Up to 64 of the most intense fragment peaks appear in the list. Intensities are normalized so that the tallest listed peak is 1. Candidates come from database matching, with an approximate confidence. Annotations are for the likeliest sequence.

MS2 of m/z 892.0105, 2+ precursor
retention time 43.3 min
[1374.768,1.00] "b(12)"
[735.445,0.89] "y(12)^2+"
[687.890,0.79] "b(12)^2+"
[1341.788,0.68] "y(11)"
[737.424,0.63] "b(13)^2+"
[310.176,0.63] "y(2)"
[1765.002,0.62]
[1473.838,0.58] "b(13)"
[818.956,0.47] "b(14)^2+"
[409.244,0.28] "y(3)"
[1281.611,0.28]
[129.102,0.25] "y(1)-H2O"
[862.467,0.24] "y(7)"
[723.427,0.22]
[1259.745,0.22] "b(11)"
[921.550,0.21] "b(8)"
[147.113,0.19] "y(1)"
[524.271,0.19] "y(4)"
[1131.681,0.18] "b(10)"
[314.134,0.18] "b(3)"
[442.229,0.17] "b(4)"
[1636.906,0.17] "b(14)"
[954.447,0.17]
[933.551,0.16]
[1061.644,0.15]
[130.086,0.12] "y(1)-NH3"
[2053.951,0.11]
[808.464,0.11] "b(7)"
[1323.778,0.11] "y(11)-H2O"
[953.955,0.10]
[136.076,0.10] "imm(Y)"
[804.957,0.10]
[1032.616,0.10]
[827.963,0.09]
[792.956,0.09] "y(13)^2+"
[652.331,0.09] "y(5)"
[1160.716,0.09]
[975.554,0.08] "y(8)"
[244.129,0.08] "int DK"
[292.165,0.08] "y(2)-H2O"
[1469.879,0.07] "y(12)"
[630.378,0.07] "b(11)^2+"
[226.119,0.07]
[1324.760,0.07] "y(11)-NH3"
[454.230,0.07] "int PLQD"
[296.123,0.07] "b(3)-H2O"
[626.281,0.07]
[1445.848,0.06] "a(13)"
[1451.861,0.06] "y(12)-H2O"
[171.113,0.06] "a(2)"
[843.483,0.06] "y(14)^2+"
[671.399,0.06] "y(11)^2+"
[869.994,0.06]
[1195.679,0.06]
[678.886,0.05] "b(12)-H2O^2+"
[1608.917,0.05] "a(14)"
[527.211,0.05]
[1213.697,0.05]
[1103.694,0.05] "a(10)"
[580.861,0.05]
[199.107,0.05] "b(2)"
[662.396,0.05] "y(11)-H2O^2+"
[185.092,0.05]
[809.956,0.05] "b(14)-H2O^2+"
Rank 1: PTDKPLRLPLQDVYK (99%)
Modified residues: none
Chemical formula: C82H135N21O23
Monoisotopic mass: 1782.0040 Da
Precursor error: +1.4 ppm
Share of listed intensity explained: 79%
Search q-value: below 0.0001
Source protein: Elongation factor 1-alpha (TEF, Q09069)
Protein positions: 240-254
Protein's organism: Sordaria macrospora

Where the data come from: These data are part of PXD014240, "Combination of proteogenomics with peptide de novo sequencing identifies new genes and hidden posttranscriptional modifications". Source species: Sordaria macrospora. Sample details: strain: R19027 (wild type); genotype: wild type; genome: PRJNA391581; material: mycelium; time: 7 days; medium: BMM liquid medium; method: trypsin digestion, pH 8. The proteins underwent trypsin digestion.